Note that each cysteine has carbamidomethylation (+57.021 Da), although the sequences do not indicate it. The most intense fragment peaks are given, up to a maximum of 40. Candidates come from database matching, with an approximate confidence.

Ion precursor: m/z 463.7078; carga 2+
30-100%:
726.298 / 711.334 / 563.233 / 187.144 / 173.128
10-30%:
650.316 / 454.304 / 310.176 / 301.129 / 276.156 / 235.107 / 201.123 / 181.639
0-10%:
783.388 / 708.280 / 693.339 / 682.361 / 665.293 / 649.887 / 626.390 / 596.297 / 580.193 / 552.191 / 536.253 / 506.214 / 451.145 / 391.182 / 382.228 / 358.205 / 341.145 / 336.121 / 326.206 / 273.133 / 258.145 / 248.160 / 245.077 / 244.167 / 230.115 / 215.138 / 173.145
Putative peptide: SLYGDDEK
How sure: 99%
Modified residues: none
Molecular formula: C39H59N9O17
Calculated mass: 925.4029 Da
Explained intensity: 50%
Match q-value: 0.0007
Protein match: Vacuolar transporter chaperone complex subunit 2 (VTC2, P43585)
Observed mass: 925.401 Da
Specificity: one end was not made by the enzyme
Residues the ladder does not order: S1-L2, E7-K8
Peak assignments:
173.13 → a2
201.12 → b2
245.08 → internal-DE
258.15 → y2-H2O
276.16 → y2
336.12 → internal-YGD
391.18 → y3
451.15 → internal-YGDD
506.21 → y4
563.23 → y5
708.28 → y6-H2O
726.30 → y6

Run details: The biological material was derived from Saccharomyces cerevisiae. Protein cleavage by trypsin. Instrument = Orbitrap Eclipse; fragmentation = HCD.